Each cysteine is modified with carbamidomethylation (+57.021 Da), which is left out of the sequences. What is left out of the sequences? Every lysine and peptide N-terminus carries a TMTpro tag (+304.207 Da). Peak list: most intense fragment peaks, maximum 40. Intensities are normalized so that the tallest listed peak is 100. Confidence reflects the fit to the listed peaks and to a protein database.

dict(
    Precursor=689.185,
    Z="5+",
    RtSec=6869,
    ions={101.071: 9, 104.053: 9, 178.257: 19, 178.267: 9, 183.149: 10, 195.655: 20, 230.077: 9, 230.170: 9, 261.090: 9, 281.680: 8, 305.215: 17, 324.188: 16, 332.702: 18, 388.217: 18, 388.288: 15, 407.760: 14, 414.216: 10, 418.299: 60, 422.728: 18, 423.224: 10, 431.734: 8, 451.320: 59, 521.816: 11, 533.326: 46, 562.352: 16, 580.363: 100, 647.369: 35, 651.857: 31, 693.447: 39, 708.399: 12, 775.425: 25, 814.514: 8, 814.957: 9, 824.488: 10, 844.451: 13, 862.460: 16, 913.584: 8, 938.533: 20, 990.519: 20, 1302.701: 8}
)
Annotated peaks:
- y1, 451.320
- y2, 580.363
- y3, 693.447
- y4, 824.488
- y5, 938.533
- b1, 418.299
- b2, 533.326
- b3, 647.369
- b4, 775.425
- b5, 862.460
- b6, 990.519
- y2-H2O, 562.352
- y2-H2O++, 281.680
- b5-H2O, 844.451
- internal DN, 230.077
- internal EM, 261.090
- internal PLGNK, 814.514
- internal PLGNKV, 913.584
- imm. Q, 101.071
- imm. M, 104.053
- cleaved tag, 305.215
Candidate: IDNQSQPLGNKVEMEIVNMLEK
Confidence in the match: near certain
Modifications: only the fixed ones; Chemical formula: C131[13C]21H256N32[15N]6O46S2; Calculated monoisotopic mass: 3440.8829 Da; Explained intensity: 67%; Bonds covered: 11 of 21; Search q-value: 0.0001; Taxon: Mus musculus; Precursor neutral mass: 3440.889 Da; Order taken from the database: P7-V17

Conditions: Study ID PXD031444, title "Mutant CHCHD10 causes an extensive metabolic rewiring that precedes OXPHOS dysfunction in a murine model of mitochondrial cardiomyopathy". Species of origin: Mus musculus. Experimental condition: material: heart. Enzyme: trypsin. The instrument was Orbitrap Fusion Lumos, and the fragmentation method was HCD.